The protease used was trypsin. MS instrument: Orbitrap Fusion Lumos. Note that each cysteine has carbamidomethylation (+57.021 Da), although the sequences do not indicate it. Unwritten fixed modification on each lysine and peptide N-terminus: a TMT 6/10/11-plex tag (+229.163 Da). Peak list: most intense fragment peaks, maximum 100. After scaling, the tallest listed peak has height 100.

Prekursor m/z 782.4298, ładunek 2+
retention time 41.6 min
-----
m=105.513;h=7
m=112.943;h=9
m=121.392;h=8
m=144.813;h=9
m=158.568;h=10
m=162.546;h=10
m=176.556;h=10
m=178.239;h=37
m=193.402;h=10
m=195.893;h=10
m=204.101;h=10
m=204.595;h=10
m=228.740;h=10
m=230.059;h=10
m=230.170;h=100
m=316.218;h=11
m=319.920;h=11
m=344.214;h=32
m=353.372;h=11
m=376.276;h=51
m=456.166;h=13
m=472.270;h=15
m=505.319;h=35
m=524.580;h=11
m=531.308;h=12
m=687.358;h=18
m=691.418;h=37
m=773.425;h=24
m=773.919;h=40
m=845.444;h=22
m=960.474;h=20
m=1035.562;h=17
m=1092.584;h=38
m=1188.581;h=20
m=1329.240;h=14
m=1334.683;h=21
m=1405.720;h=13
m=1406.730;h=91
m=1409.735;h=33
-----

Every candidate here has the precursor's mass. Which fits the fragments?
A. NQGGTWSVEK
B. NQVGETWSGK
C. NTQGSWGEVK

(A)

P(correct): 0.99
Peak annotations:
m/z 230.170: cleaved tag
m/z 376.276: y1
m/z 773.919: precursor-NH3²⁺
m/z 1092.584: y8
m/z 691.418: y4
m/z 505.319: y2
m/z 344.214: b1
m/z 773.425: precursor-H2O²⁺
m/z 960.474: b7
m/z 1188.581: b9
m/z 687.358: b5
m/z 1035.562: y7
m/z 472.270: b2
m/z 316.218: a1